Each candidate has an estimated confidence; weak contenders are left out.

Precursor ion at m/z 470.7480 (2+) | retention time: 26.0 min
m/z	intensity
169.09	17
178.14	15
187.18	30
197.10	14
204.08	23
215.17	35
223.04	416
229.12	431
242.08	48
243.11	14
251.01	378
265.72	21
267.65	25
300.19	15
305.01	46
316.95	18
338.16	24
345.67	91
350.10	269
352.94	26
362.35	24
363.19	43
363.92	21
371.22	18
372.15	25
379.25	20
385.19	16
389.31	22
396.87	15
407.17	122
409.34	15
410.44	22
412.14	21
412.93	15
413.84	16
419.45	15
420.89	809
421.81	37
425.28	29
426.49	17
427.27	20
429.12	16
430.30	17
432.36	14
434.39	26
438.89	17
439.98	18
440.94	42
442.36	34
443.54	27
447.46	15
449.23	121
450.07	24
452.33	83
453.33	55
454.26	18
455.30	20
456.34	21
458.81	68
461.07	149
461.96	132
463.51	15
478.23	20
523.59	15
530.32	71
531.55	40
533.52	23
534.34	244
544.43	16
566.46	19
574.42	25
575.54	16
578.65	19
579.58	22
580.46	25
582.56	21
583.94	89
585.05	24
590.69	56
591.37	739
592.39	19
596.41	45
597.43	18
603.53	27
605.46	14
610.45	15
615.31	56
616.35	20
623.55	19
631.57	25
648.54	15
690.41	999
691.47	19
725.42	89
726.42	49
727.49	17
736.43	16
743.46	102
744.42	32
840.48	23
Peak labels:
338.16  y2 +YR
534.34  y4 +PV
591.37  y5 +G
690.41  y6 +V
345.67  y6++
251.01  b2 +SY
350.10  b3 +V
407.17  b4 +G
223.04  a2
592.39  y5 M+1
691.47  y6 M+1
Likeliest peptide: SYVGPVYR
Estimated probability: 95%
Modified residues: none
Elemental formula: C44H65N11O12
Monoisotopic mass: 939.4814 Da
Error: +0.0 ppm
Bond coverage: 4 of 7
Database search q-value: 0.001
Measured neutral mass: 939.481 Da
Residues the ladder does not order: S1-Y2, P5-V6, Y7-R8

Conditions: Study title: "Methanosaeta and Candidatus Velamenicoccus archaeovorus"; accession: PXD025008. Sample conditions: run type: fraction series; organism: Methanosaeta and Candidatus Velamenicoccus archaeovorus (enrichment culture); material: cells; medium: methanogenic medium with limonene as carbon source; fraction: gel slice 10. Protein cleavage by trypsin. The instrument was LTQ Orbitrap Velos, and the fragmentation method was CID. Fragment m/z values are accurate only to about 0.5.